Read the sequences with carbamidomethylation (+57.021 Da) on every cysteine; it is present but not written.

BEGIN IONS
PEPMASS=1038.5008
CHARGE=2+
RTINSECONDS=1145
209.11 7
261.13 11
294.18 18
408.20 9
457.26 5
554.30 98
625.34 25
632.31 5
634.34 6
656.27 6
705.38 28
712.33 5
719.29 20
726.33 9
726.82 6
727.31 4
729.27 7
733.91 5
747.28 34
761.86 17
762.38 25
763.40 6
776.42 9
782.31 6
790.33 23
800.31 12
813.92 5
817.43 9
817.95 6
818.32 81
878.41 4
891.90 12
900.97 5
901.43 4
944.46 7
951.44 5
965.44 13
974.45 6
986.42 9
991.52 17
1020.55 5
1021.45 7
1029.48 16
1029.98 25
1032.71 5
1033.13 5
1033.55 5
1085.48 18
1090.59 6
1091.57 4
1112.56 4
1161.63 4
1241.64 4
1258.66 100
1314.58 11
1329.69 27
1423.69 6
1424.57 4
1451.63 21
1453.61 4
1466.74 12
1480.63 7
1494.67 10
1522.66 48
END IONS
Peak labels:
mz,ion
294.18,y2
457.26,y3
554.30,y4
625.34,y5
991.52,y8
1090.59,y9
1161.63,y10
1258.66,y11
1329.69,y12
1466.74,y13
813.92,y14(2+)
944.46,y17(2+)
747.28,b7
818.32,b8
986.42,b10
1085.48,b11
1314.58,b13
1451.63,b14
726.33,b14(2+)
1522.66,b15
761.86,b15(2+)
891.90,b17(2+)
965.44,b18(2+)
1241.64,y11-NH3
729.27,b7-H2O
800.31,b8-H2O
719.29,a7
790.33,a8
1029.48,prec-H2O(2+)
1029.98,prec-NH3(2+)
209.11,internal HA
261.13,internal PY
408.20,internal PYF
634.34,internal PAVTQH
Proposed sequence: STSSSCHAPAVTQHAPYFK
Confidence: 0.99
Formula: C90H134N26O29S
Monoisotopic mass: 2074.9531 Da
Share of listed intensity explained: 78%
Backbone bonds with an ion: 14 of 18
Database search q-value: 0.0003
From protein: Thioredoxin-dependent peroxide reductase, mitochondrial (PRDX3, P30048)
Location: 55-73
Taxon: Homo sapiens
Order not shown by the fragments: S1-T2, T12-Q13

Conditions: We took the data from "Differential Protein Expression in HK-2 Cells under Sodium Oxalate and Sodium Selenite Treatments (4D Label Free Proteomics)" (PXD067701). The analysed material came from Homo sapiens. Recorded for this sample: strain: HK-2; material: cells; treatment: sodium oxalate. The proteins underwent trypsin digestion. Fragmentation by HCD; spectra measured on Q Exactive.